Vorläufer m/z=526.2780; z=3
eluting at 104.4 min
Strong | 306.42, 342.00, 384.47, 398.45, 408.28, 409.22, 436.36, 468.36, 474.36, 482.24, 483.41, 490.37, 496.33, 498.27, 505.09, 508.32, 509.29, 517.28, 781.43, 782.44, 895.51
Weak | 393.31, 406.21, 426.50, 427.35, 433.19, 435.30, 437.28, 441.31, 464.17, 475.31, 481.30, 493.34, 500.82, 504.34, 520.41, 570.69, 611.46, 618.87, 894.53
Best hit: [+229.1629]-EHWLGNEAVHR
Match confidence: more likely than not
Peaks accounted for:
306.42  y5(2+)
342.00  b3(2+)
393.31  y3-H2O
398.45  b4(2+)
464.17  y4-H2O
468.36  a2 or b10(3+)
482.24  y4
496.33  b2
520.41  parent-H2O(3+)
611.46  y5
895.51  y8

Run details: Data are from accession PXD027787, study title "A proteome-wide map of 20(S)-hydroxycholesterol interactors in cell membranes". The origin of the sample is Mus musculus. A biotinylated, photoreactive chemoproteomics probe mimicking the osteogenic oxysterol 20(S)-hydroxycholesterol was used to map its protein interactors in membranes of living mouse fibroblasts. Probe pulldowns with competition by 20(S)-hydroxycholesterol and related sterols were quantified by TMT multiplexing or label-free analysis. Experimental condition: strain: NIH3T3; material: cell lysate; extract: biotinylated 20(S)-hydroxycholesterol probe pulldown; method: TMT10plex labelling, real-time search. Proteolysis: trypsin. Fragmentation method: CID. Fragments were measured at unit resolution, so match them within 0.5 m/z.